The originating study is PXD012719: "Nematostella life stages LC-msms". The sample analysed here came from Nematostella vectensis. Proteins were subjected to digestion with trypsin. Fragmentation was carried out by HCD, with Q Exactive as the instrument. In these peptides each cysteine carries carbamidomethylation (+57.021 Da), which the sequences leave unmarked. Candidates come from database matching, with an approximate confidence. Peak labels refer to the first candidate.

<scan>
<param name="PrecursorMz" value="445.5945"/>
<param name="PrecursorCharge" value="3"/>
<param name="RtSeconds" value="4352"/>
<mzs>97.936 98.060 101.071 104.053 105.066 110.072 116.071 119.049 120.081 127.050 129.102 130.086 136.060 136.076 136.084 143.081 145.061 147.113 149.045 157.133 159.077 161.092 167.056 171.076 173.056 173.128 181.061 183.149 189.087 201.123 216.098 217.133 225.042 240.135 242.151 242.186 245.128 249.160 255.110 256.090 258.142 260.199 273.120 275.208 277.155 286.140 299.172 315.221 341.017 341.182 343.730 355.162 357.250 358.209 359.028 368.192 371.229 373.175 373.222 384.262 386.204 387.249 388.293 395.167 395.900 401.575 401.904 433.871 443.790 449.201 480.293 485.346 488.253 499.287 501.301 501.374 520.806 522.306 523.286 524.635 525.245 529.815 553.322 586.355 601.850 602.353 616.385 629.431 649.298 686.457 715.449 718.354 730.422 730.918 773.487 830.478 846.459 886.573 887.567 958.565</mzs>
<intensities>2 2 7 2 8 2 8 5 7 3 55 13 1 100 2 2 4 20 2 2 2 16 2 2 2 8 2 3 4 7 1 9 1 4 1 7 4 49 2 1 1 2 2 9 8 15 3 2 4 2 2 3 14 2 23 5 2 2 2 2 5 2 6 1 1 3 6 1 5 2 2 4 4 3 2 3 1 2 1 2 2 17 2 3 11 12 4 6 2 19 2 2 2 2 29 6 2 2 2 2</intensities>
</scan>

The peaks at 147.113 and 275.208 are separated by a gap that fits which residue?
The observed gap, 128.095, agrees with the residue mass of lysine (K), 128.095.

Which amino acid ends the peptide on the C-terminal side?
Lysine, symbol K.

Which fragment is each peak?
immonium Y 136.08
y1-H2O 129.10
a2 249.16
y8 773.49
y1 147.11
y7 686.46
y11++ 529.82
int(LGD) 286.14
y1-NH3 130.09
y2 275.21
int(LS-CO) 173.13
b2 277.16
int(LS) 201.12
int(LK) 242.19
y3 388.29
y6 629.43
y9++ 443.79
int(SG) 145.06
y4 501.37
int(GGAI) 299.17
int(SG-H2O) 127.05
y12++ 586.36
y6++ 315.22
int(SGGA) 273.12
y10++ 501.30
int(GD) 173.06
y8++ 387.25
b4 449.20
y7++ 343.73
y9 886.57
y11-H2O++ 520.81
int(GAI) 242.15

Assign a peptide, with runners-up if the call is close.
YLGDLSGGAILKK
ID confidence: secure, 99%
Also possible: n/a

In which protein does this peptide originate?
heme oxygenase (biliverdin-producing) (NEMVEDRAFT_v1g25425, A7SFB7), residues 125 to 137.